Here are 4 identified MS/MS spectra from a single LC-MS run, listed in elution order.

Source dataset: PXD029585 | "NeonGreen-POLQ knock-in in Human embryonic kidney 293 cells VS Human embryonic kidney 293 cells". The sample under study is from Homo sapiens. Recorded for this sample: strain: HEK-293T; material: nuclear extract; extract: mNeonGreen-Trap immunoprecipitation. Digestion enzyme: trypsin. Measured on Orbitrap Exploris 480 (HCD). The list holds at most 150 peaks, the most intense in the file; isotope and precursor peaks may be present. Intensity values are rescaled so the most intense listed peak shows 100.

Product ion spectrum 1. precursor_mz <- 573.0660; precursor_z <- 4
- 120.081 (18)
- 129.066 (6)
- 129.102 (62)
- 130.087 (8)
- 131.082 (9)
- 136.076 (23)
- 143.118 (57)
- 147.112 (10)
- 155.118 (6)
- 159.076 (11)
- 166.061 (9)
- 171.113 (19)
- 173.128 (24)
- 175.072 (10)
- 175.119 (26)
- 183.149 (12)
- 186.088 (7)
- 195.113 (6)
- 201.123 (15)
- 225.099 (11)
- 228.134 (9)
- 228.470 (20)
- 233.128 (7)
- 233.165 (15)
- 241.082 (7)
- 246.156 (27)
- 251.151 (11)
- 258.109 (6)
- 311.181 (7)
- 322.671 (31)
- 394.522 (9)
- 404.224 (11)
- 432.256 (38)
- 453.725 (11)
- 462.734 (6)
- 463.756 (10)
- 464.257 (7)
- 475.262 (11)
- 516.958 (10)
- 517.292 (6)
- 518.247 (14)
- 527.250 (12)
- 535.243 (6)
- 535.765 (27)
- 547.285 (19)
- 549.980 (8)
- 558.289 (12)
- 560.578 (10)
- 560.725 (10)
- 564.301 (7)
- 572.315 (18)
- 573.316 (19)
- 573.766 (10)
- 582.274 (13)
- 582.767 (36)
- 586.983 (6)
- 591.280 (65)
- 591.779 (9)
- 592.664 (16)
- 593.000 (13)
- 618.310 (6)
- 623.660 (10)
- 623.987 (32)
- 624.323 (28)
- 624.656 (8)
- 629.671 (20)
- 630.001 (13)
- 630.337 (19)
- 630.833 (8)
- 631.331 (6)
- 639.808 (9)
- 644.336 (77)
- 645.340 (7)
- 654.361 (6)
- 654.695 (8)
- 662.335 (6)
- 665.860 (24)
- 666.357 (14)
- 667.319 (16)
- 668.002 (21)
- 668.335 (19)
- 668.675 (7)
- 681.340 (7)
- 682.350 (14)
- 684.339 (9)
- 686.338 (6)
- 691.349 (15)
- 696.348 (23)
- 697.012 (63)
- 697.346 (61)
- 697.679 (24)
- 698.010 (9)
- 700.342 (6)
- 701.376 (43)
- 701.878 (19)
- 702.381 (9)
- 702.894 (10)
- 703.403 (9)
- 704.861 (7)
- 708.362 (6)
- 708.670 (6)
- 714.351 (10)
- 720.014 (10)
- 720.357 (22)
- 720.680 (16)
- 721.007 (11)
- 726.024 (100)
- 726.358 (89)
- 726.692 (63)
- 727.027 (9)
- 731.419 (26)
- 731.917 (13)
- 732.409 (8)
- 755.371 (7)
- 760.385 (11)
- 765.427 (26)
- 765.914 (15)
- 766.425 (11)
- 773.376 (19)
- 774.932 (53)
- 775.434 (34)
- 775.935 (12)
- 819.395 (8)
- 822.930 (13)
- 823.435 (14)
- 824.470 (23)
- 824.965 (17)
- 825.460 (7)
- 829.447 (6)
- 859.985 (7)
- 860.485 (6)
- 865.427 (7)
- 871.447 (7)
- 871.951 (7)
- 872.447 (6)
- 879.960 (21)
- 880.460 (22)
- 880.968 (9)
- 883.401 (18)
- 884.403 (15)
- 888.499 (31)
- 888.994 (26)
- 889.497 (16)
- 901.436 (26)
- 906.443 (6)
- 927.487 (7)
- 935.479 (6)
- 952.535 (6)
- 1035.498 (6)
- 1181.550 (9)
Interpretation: GLGTGQGAVSGPPRKPPGTVAGTAR (99%)
Chemical formula: C97H165N33O31
Precursor error: -0.0 ppm
Bonds covered: 14 of 24
Protein: Menin (MEN1, O00255)
Position in protein: 503-527
Taxon: Homo sapiens
What each peak is: a2 143.118; b2 171.113; y1 175.119; b3 228.134; y2 246.156; y4 404.224; y10²⁺ 463.756; y10²⁺+i 464.257; y5 475.262; y16³⁺ 516.958; y16³⁺+i 517.292; y17³⁺ 549.980; y19³⁺ 592.664; y19³⁺+i 593.000; y21³⁺ 654.361; y21³⁺+i 654.695; y15²⁺ 731.419; y15²⁺+i 731.917; y16²⁺ 774.932; y16²⁺+i 775.434; y16²⁺+2i 775.935; y17²⁺ 824.470; y17²⁺+i 824.965; y17²⁺+2i 825.460; y9 829.447; y18²⁺ 859.985; y18²⁺+i 860.485; y19²⁺ 888.499; y19²⁺+i 888.994; y19²⁺+2i 889.497
Probable co-eluting peptide: GPRPSGDKEEQPLQEPDSGLR, 4+, precursor 573.79. Ions: b3 311.181; y4 432.256; y5 547.285; y6 644.336; b7 667.319; y7 773.376; y8 901.436; b11 1181.550

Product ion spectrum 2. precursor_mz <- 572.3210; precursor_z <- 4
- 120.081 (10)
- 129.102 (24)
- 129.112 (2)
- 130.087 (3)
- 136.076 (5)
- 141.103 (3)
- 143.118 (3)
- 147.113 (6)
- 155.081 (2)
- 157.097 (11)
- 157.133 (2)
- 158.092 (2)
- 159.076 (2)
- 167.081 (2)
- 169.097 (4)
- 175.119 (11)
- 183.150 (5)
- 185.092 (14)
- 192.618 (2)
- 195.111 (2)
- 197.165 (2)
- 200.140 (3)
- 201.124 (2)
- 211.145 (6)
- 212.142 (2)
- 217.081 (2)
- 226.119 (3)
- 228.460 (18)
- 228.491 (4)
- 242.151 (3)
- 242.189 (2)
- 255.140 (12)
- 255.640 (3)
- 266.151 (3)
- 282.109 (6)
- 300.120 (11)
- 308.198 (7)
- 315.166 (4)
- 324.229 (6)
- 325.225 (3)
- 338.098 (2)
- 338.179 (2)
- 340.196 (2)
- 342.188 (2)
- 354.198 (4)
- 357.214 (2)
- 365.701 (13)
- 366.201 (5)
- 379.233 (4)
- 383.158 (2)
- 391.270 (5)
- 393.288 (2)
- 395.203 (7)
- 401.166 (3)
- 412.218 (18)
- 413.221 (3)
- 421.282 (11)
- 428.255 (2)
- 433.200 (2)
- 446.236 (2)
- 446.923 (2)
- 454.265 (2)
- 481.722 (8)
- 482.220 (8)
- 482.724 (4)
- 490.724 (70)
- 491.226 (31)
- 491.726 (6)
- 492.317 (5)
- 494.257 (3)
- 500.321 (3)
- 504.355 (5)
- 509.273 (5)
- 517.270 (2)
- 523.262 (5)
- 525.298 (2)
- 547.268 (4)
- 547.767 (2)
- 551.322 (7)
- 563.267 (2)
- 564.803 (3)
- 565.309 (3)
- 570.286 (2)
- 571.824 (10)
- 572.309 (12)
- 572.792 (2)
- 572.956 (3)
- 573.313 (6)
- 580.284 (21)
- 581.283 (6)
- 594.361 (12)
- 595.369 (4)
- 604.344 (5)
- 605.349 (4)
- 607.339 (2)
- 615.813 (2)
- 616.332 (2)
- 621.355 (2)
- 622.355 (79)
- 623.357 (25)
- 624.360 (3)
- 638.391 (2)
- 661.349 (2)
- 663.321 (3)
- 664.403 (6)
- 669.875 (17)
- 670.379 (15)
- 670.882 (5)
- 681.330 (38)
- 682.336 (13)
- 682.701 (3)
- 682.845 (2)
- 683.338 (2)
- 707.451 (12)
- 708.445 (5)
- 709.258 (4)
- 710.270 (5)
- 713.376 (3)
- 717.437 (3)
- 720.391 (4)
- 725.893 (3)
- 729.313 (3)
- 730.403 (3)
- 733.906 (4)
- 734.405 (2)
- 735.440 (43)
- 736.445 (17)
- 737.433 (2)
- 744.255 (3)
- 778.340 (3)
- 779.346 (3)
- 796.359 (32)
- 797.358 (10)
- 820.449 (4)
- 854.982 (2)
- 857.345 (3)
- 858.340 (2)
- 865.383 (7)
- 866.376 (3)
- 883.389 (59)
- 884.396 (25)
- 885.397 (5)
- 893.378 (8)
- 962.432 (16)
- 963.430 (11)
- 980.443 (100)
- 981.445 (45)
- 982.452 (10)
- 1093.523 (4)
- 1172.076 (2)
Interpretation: KLAAGHELQPLAIVDQRPSSR (90%)
Chemical formula: C99H168N32O30
Precursor error: -2.4 ppm
Bonds covered: 10 of 20
Protein: Gap junction alpha-1 protein (GJA1, P17302)
Position in protein: 346-366
Taxon: Homo sapiens
What each peak is: immonium R 129.112; y1-NH3 158.092; y1 175.119; b5-H2O²⁺ 212.142; b2 242.189; b7²⁺ 354.198; y6²⁺ 365.701; y6²⁺+i 366.201; y4 446.236; y12³⁺ 446.923; y10²⁺ 564.803; y10²⁺+i 565.309; y11²⁺ 621.355; y12²⁺ 669.875; y12²⁺+i 670.379; y12²⁺+2i 670.882; y6-NH3 713.376; y6 730.403; y13²⁺ 733.906; y13²⁺+i 734.405; y15²⁺ 854.982
Probable co-eluting peptide: KDAPPLLPSDTGQGYR, 3+, precursor 572.30. Ions: b3 315.166; y2 338.179; y3 395.203; b4 412.218; b5 509.273; y4 523.262; y5 580.284; b6 622.355; y6 681.330; b7 735.440; y7 796.359; y8 883.389; y9 980.443; y10 1093.523

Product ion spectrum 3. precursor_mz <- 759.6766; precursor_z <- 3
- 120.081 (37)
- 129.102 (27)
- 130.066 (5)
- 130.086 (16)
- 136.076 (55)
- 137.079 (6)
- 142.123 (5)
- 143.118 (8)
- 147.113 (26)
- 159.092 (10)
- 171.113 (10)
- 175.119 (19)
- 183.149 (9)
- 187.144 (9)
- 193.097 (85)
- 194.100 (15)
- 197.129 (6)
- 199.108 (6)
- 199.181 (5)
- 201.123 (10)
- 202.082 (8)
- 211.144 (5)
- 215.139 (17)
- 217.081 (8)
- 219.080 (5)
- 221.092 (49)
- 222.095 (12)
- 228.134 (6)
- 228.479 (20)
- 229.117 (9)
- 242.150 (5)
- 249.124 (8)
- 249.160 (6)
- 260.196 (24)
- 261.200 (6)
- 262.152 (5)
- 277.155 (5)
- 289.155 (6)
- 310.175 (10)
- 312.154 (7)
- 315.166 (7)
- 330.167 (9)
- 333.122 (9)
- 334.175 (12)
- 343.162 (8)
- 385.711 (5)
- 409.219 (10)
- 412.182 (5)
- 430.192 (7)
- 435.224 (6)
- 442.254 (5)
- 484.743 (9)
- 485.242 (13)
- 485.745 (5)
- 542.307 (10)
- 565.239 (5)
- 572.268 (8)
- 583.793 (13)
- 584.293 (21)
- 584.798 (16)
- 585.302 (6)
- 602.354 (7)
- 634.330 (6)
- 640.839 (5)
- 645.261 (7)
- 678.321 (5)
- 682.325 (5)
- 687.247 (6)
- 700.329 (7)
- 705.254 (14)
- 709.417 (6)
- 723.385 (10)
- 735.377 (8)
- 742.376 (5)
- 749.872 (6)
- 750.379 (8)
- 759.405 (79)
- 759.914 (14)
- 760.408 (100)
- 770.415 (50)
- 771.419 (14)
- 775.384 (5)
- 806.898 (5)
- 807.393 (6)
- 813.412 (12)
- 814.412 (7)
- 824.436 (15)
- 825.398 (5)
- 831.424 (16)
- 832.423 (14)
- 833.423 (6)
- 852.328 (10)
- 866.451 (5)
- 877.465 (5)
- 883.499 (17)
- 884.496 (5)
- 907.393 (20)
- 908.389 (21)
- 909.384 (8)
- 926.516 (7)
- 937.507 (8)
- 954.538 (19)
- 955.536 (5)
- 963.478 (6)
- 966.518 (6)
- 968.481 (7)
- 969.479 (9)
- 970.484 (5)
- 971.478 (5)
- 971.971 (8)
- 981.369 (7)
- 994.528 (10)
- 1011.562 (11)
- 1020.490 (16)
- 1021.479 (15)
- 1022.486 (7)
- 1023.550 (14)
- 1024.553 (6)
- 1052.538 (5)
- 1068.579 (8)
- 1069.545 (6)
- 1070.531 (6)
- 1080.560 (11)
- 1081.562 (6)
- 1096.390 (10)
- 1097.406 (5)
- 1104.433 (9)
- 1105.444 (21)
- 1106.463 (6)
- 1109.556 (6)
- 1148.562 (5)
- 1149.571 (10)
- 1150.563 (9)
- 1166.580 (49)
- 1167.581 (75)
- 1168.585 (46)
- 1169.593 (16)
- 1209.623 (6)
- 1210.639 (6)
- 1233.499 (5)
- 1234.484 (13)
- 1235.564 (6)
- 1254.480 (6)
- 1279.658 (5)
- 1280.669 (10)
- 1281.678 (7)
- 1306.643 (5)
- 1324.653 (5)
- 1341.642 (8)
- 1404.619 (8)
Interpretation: GRDDCGTFEDTGPLLQFDYK (99%)
Chemical formula: C99H145N25O35S
Precursor error: +1.1 ppm
Bonds covered: 11 of 19
Protein: Ribosomal RNA processing protein 1 homolog B (RRP1B, Q14684)
Position in protein: 282-301
Taxon: Homo sapiens
What each peak is: immonium F 120.081; y1-H2O 129.102; y1-NH3 130.086; immonium Y 136.076; immonium Y+i 137.079; y1 147.113; y2 310.175; y4 572.268; y5-H2O 682.325; b7-H2O 687.247; y5 700.329; b7 705.254; y6 813.412; y6+i 814.412; b8 852.328; b9 981.369; y8 1023.550; y8+i 1024.553; y9 1080.560; y9+i 1081.562; b10 1096.390; b12 1254.480
Probable co-eluting peptide: GYLTDLNSMIPTHGGDINDIK, 3+, precursor 758.71. Ions: b2 221.092; y2 260.196; b3 334.175; b4 435.224; y8 831.424; y9 968.481; y11 1166.580; y12 1279.658

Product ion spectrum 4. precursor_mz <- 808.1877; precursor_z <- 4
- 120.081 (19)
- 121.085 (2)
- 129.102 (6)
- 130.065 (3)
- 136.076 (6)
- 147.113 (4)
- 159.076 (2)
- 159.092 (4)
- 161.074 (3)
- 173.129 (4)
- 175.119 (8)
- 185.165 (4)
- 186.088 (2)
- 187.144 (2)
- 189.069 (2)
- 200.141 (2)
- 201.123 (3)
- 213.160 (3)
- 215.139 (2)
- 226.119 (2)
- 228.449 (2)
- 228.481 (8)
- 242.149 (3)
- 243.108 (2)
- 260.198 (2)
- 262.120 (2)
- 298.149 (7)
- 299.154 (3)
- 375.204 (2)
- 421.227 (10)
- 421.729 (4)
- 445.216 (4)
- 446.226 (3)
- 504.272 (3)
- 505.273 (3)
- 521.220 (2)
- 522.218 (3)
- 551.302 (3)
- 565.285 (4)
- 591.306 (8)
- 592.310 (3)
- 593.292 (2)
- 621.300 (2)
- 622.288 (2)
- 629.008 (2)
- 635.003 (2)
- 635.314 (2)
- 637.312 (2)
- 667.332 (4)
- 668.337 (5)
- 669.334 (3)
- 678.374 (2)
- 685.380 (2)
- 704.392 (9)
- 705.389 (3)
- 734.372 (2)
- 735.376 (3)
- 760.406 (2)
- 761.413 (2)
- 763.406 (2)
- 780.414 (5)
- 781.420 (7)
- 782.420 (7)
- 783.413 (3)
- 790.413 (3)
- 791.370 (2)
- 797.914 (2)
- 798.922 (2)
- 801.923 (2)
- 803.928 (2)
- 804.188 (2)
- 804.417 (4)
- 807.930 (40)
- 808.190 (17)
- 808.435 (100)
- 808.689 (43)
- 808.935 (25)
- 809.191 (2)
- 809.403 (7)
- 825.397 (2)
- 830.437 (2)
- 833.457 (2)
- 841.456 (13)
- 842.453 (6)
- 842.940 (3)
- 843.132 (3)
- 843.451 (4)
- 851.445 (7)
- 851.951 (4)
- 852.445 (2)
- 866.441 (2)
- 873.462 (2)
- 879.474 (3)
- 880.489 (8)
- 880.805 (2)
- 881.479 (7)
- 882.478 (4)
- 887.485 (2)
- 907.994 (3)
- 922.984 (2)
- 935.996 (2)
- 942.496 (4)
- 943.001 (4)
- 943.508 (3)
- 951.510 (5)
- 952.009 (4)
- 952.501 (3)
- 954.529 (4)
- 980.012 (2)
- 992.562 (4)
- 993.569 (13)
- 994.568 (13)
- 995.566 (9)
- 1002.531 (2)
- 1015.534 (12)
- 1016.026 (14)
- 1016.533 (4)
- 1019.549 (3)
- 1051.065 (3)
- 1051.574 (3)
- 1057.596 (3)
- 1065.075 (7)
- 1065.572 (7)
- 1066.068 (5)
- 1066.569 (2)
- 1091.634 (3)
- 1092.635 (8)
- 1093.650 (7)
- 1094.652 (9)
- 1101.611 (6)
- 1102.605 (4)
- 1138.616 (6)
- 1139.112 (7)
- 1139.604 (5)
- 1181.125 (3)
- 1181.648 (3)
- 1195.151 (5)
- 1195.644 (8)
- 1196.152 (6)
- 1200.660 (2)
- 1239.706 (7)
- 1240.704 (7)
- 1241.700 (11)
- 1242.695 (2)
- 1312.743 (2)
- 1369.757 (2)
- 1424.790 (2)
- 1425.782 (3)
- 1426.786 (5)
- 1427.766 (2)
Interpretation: TVLDRWRESLLSSASLSQVFLHLSTLDR (99%)
Chemical formula: C143H233N41O44
Precursor error: -1.2 ppm
Bonds covered: 14 of 27
Protein: Bromodomain adjacent to zinc finger domain protein 1A (BAZ1A, Q9NRL2)
Position in protein: 1111-1138
Taxon: Homo sapiens
What each peak is: immonium F 120.081; immonium F+i 121.085; immonium W 159.092; a2 173.129; y1 175.119; b2 201.123; internal-QVF 375.204; y7²⁺ 421.227; y7²⁺+i 421.729; y4 504.272; y9²⁺ 551.302; y5 591.306; y5+i 592.310; b11²⁺ 685.380; y6 704.392; y6+i 705.389; b13-H2O²⁺ 763.406; precursor-NH3⁴⁺ 803.928; precursor⁴⁺ 808.190; y7 841.456; y7+i 842.453; b15-NH3²⁺ 842.940; y7+2i 843.451; b15²⁺ 851.445; b15²⁺+i 851.951; b15²⁺+2i 852.445; b23³⁺ 880.489; y16²⁺ 887.485; b16²⁺ 907.994; b17-H2O²⁺ 942.496; b17-H2O²⁺+i 943.001; b17-H2O²⁺+2i 943.508; b17²⁺ 951.510; b17²⁺+i 952.009; y8 954.529; b18²⁺ 1015.534; b19²⁺ 1065.075; b19²⁺+i 1065.572; b19²⁺+2i 1066.068; b19²⁺+3i 1066.569; y9 1101.611; y9+i 1102.605; b20²⁺ 1138.616; b20²⁺+i 1139.112; b21²⁺ 1195.151; b21²⁺+i 1195.644; b21²⁺+2i 1196.152; y10 1200.660; b11 1369.757